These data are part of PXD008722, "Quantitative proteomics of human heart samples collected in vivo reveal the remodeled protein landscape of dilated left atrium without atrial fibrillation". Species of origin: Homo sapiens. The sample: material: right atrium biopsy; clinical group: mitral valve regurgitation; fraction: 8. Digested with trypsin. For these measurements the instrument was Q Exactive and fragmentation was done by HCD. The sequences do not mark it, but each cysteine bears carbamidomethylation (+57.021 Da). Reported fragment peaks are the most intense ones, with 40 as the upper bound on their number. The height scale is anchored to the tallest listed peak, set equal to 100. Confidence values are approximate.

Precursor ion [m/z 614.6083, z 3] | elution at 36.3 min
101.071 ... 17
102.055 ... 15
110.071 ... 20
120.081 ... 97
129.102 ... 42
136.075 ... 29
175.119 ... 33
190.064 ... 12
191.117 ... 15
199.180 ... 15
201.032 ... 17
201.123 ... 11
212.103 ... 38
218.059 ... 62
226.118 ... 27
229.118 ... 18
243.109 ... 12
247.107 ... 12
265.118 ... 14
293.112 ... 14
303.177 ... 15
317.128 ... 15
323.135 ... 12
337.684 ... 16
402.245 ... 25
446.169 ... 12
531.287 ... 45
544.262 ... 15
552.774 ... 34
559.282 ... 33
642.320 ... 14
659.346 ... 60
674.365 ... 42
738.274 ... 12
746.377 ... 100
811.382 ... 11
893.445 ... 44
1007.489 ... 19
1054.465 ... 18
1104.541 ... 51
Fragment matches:
immonium Q 101.071
immonium E 102.055
immonium F 120.081
immonium Y 136.075
y(1) 175.119
a(2) 190.064
int. VE-CO 201.123
int. PN 212.103
b(2) 218.059
int. VE 229.118
int. EY-CO 265.118
int. EY 293.112
y(2) 303.177
b(3) 317.128
y(3) 402.245
b(4) 446.169
y(4) 531.287
y(9)-NH3²⁺ 544.262
y(9)²⁺ 552.774
y(5)-NH3 642.320
y(5) 659.346
b(6) 738.274
y(6) 746.377
y(7) 893.445
y(8) 1007.489
y(9) 1104.541
Sequence: GCVEYEPNFSQEVQR - 99%
Matched intensity: 74%
Cleavages seen: 12 of 14
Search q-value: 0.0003
Residues whose order the peaks leave open: G1-C2, Y5-E6